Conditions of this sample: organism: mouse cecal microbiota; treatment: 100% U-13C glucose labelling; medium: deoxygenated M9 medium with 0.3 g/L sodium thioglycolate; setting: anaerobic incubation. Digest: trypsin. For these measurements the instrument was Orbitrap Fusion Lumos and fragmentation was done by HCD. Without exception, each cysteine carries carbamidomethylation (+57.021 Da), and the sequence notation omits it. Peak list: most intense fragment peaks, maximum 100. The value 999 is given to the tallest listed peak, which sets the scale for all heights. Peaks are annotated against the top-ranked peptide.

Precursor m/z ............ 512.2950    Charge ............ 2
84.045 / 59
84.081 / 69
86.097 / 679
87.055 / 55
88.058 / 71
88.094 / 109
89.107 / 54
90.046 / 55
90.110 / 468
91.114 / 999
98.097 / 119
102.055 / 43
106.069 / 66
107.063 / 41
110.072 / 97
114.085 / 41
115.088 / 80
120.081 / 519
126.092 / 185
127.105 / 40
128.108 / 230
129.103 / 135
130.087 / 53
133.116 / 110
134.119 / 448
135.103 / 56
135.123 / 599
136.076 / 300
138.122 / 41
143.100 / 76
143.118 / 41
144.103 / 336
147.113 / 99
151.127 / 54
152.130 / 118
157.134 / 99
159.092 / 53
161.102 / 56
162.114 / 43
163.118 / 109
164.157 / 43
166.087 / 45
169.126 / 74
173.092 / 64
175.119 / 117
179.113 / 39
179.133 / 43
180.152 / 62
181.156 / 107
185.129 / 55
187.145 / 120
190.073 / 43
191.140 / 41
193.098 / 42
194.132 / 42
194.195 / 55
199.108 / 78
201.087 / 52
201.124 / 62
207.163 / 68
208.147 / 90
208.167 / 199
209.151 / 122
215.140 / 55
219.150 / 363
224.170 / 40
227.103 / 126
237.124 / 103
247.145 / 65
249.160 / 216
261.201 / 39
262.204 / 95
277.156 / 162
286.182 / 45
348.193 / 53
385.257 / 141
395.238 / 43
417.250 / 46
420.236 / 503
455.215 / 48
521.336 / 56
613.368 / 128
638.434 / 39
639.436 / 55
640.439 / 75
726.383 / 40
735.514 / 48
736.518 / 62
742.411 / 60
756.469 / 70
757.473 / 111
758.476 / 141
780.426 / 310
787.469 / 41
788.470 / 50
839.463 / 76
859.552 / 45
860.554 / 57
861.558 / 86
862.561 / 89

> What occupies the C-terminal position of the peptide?
Arginine (R)

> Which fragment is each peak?
175.119 -> y1 | 385.257 -> y3 | 613.368 -> y5 | 742.411 -> y6 | 839.463 -> y7 | 420.236 -> y7 2+ | 185.129 -> b2 | 157.134 -> a2 | 84.045 -> imm E-H2O | 86.097 -> imm L/I | 102.055 -> imm E

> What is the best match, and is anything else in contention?
1. LAPELDPLR, 99%

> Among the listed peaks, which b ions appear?
b2.

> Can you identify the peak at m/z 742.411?
The peak at m/z 742.411 is y6: the last 6 residues (ELDPLR), charge 1+.

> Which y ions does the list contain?
y1, y3, y5, y6 and y7.

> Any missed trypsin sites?
None were missed.